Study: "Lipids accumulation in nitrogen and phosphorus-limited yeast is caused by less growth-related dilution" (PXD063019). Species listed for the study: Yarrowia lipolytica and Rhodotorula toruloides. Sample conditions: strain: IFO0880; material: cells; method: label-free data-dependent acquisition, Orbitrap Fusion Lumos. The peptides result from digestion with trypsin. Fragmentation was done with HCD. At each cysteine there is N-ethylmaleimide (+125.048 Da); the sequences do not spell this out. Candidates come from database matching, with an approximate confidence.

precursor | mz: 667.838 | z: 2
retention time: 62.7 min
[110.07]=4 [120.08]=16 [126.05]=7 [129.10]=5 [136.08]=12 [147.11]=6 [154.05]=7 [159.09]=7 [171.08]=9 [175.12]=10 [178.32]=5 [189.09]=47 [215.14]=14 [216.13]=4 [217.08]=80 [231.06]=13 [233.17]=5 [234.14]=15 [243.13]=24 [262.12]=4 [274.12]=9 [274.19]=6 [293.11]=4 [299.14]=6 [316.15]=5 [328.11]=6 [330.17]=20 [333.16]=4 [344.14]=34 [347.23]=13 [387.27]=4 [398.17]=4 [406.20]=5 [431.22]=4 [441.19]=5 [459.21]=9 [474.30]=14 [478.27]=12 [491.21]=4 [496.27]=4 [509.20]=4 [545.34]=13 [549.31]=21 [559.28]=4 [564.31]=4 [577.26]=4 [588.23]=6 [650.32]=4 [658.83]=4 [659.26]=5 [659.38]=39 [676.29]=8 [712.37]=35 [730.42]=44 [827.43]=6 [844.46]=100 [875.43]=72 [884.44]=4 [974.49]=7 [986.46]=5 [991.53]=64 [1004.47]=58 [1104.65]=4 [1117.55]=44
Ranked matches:
1. DDLFNANASIVR (confidence 99%)
Modifications: none | Theoretical neutral mass: 1333.6626 Da | Explained intensity: 39% | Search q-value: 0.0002 | Residues whose order the peaks leave open: none
Ion assignments: 844.46 y8, 991.53 y9, 730.42 y7, 659.38 y6, 344.14 b3, 120.08 imm F, 474.30 y4, 231.06 b2, 545.34 y5, 175.12 y1, 676.29 b6, 274.19 y2, 588.23 b5-NH3, 827.43 y8-NH3, 316.15 a3, 659.26 b6-NH3, 491.21 b4, 496.27 y9²⁺, 333.16 internal FNA, 658.83 parent-H2O²⁺, 387.27 y3